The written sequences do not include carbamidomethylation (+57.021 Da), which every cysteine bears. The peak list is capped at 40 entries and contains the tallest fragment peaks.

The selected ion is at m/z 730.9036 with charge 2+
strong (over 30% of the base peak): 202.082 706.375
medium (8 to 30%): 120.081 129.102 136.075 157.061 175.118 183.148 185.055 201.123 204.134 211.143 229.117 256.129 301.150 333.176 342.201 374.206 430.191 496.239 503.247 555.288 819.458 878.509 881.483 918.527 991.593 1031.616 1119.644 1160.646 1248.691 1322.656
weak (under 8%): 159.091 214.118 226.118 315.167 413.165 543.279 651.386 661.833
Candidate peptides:
1) SNVEIVIPIYEGK (confidence 99%)
Modified residues: none; Chemical formula: C67H109N15O21; Theoretical neutral mass: 1459.7922 Da; Intensity explained: 74%; Precursor neutral mass: 1459.793 Da; Order not shown by the fragments: S1-N2, P8-I9, G12-K13
Peak identities: 706.375 is y6 | 202.082 is b2 | 496.239 is y4 | 819.458 is y7 | 301.150 is b3 | 918.527 is y8 | 183.148 is IP-CO internal | 129.102 is y1-H2O | 430.191 is b4 | 211.143 is IP internal | 229.117 is VE internal | 1031.616 is y9 | 503.247 is PIYE internal | 136.075 is imm Y | 342.201 is VEI internal | 204.134 is y2 | 374.206 is PIY internal | 201.123 is VE-CO internal | 185.055 is b2-NH3 | 333.176 is y3 | 1160.646 is y10 | 543.279 is b5 | 413.165 is b4-NH3 | 315.167 is y3-H2O | 214.118 is NV internal

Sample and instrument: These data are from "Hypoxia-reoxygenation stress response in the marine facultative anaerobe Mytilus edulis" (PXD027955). Sample origin: Mytilus edulis. Conditions of this sample: material: digestive gland mitochondria; extract: phosphoprotein enrichment; treatment: normoxic control. enzyme=trypsin. MS used: Q Exactive.